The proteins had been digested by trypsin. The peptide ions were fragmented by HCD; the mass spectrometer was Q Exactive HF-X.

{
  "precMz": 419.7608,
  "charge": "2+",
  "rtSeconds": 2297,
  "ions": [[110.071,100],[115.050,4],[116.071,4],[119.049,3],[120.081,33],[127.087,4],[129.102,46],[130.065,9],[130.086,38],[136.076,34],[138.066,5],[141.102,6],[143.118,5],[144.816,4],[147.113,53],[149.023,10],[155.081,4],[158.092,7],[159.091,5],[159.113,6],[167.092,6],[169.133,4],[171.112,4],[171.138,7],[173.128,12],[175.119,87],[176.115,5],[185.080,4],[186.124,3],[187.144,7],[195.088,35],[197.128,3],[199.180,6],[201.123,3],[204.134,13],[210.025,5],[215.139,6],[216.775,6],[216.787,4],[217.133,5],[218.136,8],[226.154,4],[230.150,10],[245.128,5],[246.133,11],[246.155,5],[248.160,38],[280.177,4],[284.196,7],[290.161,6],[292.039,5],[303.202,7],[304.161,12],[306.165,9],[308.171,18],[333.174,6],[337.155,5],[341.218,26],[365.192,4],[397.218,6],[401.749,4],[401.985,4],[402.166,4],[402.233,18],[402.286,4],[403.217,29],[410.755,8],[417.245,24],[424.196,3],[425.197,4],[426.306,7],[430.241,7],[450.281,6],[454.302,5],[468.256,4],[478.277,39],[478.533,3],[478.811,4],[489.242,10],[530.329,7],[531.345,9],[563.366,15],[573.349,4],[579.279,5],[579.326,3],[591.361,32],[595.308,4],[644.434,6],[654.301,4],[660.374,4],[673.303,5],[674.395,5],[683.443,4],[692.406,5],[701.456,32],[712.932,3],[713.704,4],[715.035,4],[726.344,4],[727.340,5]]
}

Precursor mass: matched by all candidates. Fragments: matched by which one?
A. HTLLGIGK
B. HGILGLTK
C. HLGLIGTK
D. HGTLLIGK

Option B, HGILGLTK. A count of matched b and y ions gives 4 for A, 10 for B, 7 for C and 6 for D.

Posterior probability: 99%
Interpreted peaks:
110.071,Imm-H
147.113,y1
129.102,y1-18
478.277,b5
130.086,y1-17
248.160,y2
195.088,b2
701.456,y7
591.361,b6
341.218,internal GILG
308.171,b3
563.366,a6
230.150,y2-18
531.345,y5
410.755,p-18^2
284.196,internal GIL
290.161,b3-18
644.434,y6
167.092,a2
450.281,a5
692.406,b7
674.395,b7-18
280.177,a3
573.349,b6-18
683.443,y7-18
201.123,y4-17^2